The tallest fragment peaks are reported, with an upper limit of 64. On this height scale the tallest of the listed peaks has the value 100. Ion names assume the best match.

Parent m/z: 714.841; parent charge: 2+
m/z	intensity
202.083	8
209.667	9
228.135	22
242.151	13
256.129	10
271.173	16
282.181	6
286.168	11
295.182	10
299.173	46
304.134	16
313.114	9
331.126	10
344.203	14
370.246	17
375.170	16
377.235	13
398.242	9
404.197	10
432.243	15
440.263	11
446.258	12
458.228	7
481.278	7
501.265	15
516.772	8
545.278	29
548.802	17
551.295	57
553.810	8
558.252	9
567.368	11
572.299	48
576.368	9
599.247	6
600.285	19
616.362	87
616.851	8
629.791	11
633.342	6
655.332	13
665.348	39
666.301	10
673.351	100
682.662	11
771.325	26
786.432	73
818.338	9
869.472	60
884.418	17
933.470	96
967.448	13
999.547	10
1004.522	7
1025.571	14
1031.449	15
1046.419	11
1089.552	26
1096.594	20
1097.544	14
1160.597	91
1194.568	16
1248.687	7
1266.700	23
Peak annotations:
295.182 y2 +NR(+6)
432.243 y3 +H
599.247 y4 +S(ph)
771.325 y6 +TA
884.418 y7 +I
1031.449 y8 +M(ox)
629.791 y11^2 +AGV
242.151 b3 +AVA
299.173 b4 +G
398.242 b5 +V
545.278 b6 +M(ox)
501.265 y4-H3PO4
572.299 y5-H3PO4
673.351 y6-H3PO4
786.432 y7-H3PO4
933.470 y8-H3PO4
967.448 y8-CH4SO
516.772 y9-H3PO4^2
1089.552 y10-H3PO4
1160.597 y11-H3PO4
1194.568 y11-CH4SO
481.278 b6-CH4SO
271.173 a4
370.246 a5
228.135 internal VAG
304.134 internal GVM(ox)
375.170 internal AGVM(ox)
Proposed peptide: AVAGVM(ox)ITAS(ph)HNR(+6) - near certain, 99%
Elemental formula: C49[13C]6H96N19O21PS
Theoretical neutral mass: 1427.6688 Da
Explained intensity: 56%
Backbone bonds with an ion: 9 of 12
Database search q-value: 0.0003
Species: Homo sapiens
Neutral mass: 1427.667 Da
Order not shown by the fragments: A1-V2, T8-A9, N12-R13

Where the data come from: The sample was taken from Homo sapiens. The digest was prepared with trypsin. Instrument used: Q Exactive HF-X. The peak lists were processed by MaxQuant, which moves fragments of known charge to their 1+ m/z.